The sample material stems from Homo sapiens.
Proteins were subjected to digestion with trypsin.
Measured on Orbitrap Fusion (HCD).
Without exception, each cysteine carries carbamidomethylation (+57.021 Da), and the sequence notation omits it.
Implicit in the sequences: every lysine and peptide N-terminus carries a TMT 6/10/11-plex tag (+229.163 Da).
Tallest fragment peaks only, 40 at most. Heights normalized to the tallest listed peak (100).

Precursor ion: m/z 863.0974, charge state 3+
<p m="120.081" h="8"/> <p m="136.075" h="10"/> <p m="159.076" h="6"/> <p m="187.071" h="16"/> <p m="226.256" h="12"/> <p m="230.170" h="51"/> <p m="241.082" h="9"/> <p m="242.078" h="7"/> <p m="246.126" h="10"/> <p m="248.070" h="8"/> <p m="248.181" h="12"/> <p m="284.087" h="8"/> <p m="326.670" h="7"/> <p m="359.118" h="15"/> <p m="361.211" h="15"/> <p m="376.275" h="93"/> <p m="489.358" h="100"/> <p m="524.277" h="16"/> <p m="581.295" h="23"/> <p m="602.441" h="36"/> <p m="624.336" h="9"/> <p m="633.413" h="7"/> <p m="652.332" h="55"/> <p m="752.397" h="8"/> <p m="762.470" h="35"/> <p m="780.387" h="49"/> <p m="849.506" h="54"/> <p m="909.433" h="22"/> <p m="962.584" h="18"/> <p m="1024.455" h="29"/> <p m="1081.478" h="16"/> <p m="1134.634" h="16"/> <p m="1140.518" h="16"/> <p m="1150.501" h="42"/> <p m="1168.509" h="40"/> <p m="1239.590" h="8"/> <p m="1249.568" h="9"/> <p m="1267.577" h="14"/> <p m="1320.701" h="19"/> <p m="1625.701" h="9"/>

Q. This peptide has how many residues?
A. 20 residues long.

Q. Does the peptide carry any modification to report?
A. No, none.

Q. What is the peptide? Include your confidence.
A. MYGAQEDGSVGEGDLSCILK (secure)

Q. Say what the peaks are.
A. 376.28 y1, 489.36 y2, 602.44 y3, 762.47 y4, 849.51 y5, 962.58 y6, 1134.63 y8, 1320.70 y10, 361.21 b1, 524.28 b2, 581.30 b3, 652.33 b4, 780.39 b5, 909.43 b6, 1024.46 b7, 1081.48 b8, 1168.51 b9, 1267.58 b10, 1625.70 b14, 1150.50 b9-18, 1249.57 b10-18, 624.34 a4, 752.40 a5, 1140.52 a9, 1239.59 a10, 159.08 internal-GE-28, 187.07 internal-GE, 248.07 internal-SC, 359.12 internal-GEGD, 136.08 Y immonium, 230.17 cleaved tag